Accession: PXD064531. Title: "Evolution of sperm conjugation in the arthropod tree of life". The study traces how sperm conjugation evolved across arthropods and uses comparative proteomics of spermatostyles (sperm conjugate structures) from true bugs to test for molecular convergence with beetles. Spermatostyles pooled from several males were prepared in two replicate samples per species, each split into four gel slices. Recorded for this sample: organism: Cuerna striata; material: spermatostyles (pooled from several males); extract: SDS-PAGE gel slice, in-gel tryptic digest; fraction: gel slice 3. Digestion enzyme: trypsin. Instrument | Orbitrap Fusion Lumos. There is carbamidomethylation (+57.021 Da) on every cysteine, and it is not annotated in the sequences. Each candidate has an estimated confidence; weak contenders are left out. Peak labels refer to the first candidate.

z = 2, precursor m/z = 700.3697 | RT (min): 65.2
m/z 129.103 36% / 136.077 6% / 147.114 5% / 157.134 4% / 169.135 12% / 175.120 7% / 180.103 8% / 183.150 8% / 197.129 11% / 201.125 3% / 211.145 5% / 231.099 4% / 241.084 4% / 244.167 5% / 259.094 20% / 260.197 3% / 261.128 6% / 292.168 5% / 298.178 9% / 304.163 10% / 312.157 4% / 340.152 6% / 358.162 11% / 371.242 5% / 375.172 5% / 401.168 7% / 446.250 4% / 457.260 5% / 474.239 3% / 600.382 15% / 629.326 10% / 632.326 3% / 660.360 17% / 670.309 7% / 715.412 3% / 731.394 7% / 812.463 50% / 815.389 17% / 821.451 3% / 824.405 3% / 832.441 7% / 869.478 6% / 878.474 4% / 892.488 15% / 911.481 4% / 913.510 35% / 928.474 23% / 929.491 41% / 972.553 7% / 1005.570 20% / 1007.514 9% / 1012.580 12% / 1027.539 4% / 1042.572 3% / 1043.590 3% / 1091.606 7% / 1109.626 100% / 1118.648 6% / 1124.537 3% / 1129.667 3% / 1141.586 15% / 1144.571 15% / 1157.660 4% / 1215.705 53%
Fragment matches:
147.114	y1
260.197	y2
660.360	y6
731.394	y7
832.441	y8
929.491	y9
1042.572	y10
259.094	b2
358.162	b3
129.103	y1-H2O
911.481	y9-H2O
241.084	b2-H2O
340.152	b3-H2O
1007.514	b10-H2O
231.099	a2
Candidate: EEVLPTAPTSDIK
Estimated confidence: firm, 99%
PTMs: none
Calculated monoisotopic mass: 1398.7242 Da
Mass error: +0.4 ppm
Share of listed intensity explained: 23%
Backbone bonds with an ion: 8 of 12
Measured neutral mass: 1398.725 Da
Further peaks fit a co-eluting peptide: IM[Oxidation]NVIGEPIDER, charge 2, m/z 701.36; its peaks: y1 175.120, b2 261.128, y2 304.163, b3 375.172, b4 474.239, y5 629.326, y7 815.389, y8 928.474, y9 1027.539, y10 1141.586